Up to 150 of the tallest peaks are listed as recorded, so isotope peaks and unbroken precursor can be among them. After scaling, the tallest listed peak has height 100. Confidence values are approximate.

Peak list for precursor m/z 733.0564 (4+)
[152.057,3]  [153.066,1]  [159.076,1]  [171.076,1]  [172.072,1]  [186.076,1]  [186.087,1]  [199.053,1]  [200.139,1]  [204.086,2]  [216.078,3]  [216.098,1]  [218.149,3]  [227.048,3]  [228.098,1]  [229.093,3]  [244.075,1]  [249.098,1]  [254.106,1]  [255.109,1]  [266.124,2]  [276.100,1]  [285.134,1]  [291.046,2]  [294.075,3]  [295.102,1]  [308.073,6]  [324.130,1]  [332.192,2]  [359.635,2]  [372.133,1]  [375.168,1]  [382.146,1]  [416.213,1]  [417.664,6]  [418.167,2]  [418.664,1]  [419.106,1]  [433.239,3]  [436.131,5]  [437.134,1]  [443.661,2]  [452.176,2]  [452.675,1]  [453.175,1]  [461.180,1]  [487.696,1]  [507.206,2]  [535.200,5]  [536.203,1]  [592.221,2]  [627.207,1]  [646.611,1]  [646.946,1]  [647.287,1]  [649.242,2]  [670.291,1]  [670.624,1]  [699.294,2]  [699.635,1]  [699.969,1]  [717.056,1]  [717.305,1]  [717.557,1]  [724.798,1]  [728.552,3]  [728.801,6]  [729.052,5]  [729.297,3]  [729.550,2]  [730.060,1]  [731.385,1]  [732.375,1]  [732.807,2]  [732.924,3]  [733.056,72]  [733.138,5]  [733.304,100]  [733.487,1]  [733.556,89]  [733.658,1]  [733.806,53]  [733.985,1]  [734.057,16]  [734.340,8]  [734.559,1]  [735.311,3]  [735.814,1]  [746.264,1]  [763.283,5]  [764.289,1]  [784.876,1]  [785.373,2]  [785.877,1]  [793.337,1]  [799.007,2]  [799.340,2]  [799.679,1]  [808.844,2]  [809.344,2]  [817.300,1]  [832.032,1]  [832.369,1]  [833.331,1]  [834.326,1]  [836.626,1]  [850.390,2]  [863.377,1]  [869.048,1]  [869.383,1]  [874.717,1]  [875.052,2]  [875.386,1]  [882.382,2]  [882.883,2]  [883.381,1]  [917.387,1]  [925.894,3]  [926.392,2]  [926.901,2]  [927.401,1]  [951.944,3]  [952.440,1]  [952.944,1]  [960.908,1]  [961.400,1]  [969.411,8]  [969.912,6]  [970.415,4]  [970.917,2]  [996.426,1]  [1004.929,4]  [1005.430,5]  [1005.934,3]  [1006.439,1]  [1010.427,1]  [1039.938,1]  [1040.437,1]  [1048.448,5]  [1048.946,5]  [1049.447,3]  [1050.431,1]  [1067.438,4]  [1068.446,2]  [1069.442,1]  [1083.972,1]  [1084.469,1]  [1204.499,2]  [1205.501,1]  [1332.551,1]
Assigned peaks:
218.15 → y2 +AK
332.19 → y3 +N
433.24 → y4 +T
850.39 → y8
1010.43 → y9 +C[+57.0215]
1067.44 → y10 +G
1204.50 → y11 +H
1332.55 → y12 +Q
735.31 → y13²⁺ +H
808.84 → y14²⁺ +F
882.38 → y15²⁺ +F
925.89 → y16²⁺ +S
969.41 → y17²⁺ +S
646.61 → y17³⁺
1004.93 → y18²⁺ +A
670.29 → y18³⁺
1048.45 → y19²⁺ +S
699.29 → y19³⁺
1083.97 → y20²⁺ +A
799.01 → y23³⁺ +GGN
832.03 → y24³⁺ +V
874.72 → y25³⁺ +Q
308.07 → b2 +C[+57.0215]M[+15.9949]
436.13 → b3 +Q
535.20 → b4 +V
592.22 → b5 +G
649.24 → b6 +G
763.28 → b7 +N
834.33 → b8 +A
200.14 → y2-H2O
416.21 → y4-NH3
266.12 → y5-NH3²⁺
917.39 → y16-NH3²⁺
996.43 → y18-NH3²⁺
1039.94 → y19-NH3²⁺
244.08 → b2-CH4SO
372.13 → b3-CH4SO
419.11 → b3-NH3
746.26 → b7-NH3
817.30 → b8-NH3
507.21 → a4
717.06 → p-CH4SO⁴⁺
728.55 → p-H2O⁴⁺
728.80 → p-NH3⁴⁺
733.06 → p⁴⁺
159.08 → int(AS)
172.07 → int(GN)
186.09 → int(NA)
216.10 → int(TN)
229.09 → int(GGN)
276.10 → int(M[+15.9949]Q)
285.13 → int(FH)
375.17 → int(M[+15.9949]QV)
437.13 → b3 M+1
536.20 → b4 M+1
646.95 → y17³⁺ M+1
647.29 → y17³⁺ M+2
670.62 → y18³⁺ M+1
717.31 → p-CH4SO⁴⁺ M+1
717.56 → p-CH4SO⁴⁺ M+2
729.05 → p-NH3⁴⁺ M+1
729.30 → p-NH3⁴⁺ M+2
729.55 → p-NH3⁴⁺ M+3
733.30 → p⁴⁺ M+1
733.56 → p⁴⁺ M+2
733.81 → p⁴⁺ M+3
735.81 → y13²⁺ M+1
764.29 → b7 M+1
799.34 → y23³⁺ M+1
799.68 → y23³⁺ M+2
809.34 → y14²⁺ M+1
832.37 → y24³⁺ M+1
875.05 → y25³⁺ M+1
875.39 → y25³⁺ M+2
882.88 → y15²⁺ M+1
883.38 → y15²⁺ M+2
926.39 → y16²⁺ M+1
926.90 → y16²⁺ M+2
927.40 → y16²⁺ M+3
969.91 → y17²⁺ M+1
970.42 → y17²⁺ M+2
970.92 → y17²⁺ M+3
1005.43 → y18²⁺ M+1
1005.93 → y18²⁺ M+2
1006.44 → y18²⁺ M+3
1040.44 → y19-NH3²⁺ M+1
1048.95 → y19²⁺ M+1
1049.45 → y19²⁺ M+2
1068.45 → y10 M+1
1069.44 → y10 M+2
1084.47 → y20²⁺ M+1
1205.50 → y11 M+1
Candidate: C[+57.0215]M[+15.9949]QVGGNASASSFFHQHGC[+57.0215]STNDTNAK (0.99)
Molecular formula: C117H177N39O44S3
Theoretical neutral mass: 2928.1974 Da
Bond coverage: 21 of 26
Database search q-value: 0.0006

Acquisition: The digestion used trypsin. MS/MS fragmentation: HCD.